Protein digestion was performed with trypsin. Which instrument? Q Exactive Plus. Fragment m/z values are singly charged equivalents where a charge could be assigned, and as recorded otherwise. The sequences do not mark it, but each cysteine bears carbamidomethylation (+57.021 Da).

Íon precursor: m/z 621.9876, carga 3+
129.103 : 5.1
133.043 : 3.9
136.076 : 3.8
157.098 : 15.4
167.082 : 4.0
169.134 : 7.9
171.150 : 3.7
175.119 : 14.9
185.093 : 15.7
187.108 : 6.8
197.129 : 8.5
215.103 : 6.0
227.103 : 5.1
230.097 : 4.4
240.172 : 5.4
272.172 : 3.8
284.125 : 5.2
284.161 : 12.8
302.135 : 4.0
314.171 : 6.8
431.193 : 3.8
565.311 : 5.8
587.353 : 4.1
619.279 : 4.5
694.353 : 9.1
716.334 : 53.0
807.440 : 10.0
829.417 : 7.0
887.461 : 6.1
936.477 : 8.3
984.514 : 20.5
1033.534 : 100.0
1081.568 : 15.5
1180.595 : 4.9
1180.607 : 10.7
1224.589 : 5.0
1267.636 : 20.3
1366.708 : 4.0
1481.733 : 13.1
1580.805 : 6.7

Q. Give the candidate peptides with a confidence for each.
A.
  SPVVDVSFPEIEKFDR 0.99

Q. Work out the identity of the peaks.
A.
| m/z | ion |
|---|---|
| 157.10 | a2 |
| 167.08 | b2-H2O |
| 169.13 | int(PV-CO) |
| 175.12 | y1 |
| 185.09 | b2 |
| 187.11 | int(VS) |
| 197.13 | int(PV) |
| 215.10 | int(VD) |
| 227.10 | int(PE) |
| 284.13 | int(DVS-H2O) |
| 284.16 | b3 |
| 302.14 | int(DVS) |
| 314.17 | int(VVD) |
| 565.31 | y4 |
| 694.35 | y5 |
| 807.44 | y6 |
| 936.48 | y7 |
| 1033.53 | y8 |
| 1180.60 | y9 |
| 1267.64 | y10 |
| 1366.71 | y11 |
| 1481.73 | y12 |
| 1580.81 | y13 |

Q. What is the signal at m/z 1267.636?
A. The ion y10 gives the peak at m/z 1267.636; it corresponds to the last 10 residues (SFPEIEKFDR), charge 1+.

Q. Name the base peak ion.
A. The peak at m/z 1033.534 comes from y8, that is, the last 8 residues (PEIEKFDR), charge 1+.

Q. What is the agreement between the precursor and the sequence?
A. Referenced to the computed m/z of 621.9878, the error is -0.2 ppm.